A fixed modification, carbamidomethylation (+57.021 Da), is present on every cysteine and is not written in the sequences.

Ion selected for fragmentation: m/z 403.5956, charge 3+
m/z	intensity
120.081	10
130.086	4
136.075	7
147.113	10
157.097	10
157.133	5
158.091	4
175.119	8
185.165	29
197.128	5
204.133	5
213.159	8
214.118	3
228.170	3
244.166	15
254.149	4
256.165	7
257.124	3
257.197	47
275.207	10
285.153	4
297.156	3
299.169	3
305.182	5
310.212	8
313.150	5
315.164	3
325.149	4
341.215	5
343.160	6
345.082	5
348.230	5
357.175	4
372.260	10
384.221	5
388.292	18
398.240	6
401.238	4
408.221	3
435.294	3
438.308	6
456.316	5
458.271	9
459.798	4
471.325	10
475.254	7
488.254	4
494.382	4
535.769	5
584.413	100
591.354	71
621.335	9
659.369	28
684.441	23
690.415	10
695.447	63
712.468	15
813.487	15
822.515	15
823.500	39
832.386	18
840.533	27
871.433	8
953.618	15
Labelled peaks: 147.113 [y1], 275.207 [y2], 388.292 [y3], 584.413 [y5], 712.468 [y6], 840.533 [y7], 953.618 [y8], 157.097 [b2], 256.165 [b3], 130.086 [y1-NH3], 257.197 [y2-H2O], 695.447 [y6-NH3], 348.230 [y6-NH3++], 823.500 [y7-NH3], 228.170 [a3], 185.165 [int(VL-CO)], 197.128 [int(PV)], 213.159 [int(VL)], 257.124 [int(QQ)], 310.212 [int(PVL)], 341.215 [int(VLQ)], 438.308 [int(PVLK)]
Best candidate: GVVLQQPVLKK
Confidence: confident
Mods: none; Theoretical neutral mass: 1207.7652 Da; Precursor error: -0.2 ppm; Cleavages seen: 8 of 10; Termini: one end was not made by the enzyme

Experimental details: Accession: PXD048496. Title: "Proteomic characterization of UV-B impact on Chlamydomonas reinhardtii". Organism: Chlamydomonas reinhardtii. Cleavage enzyme: trypsin. Analysis was carried out on Q Exactive HF.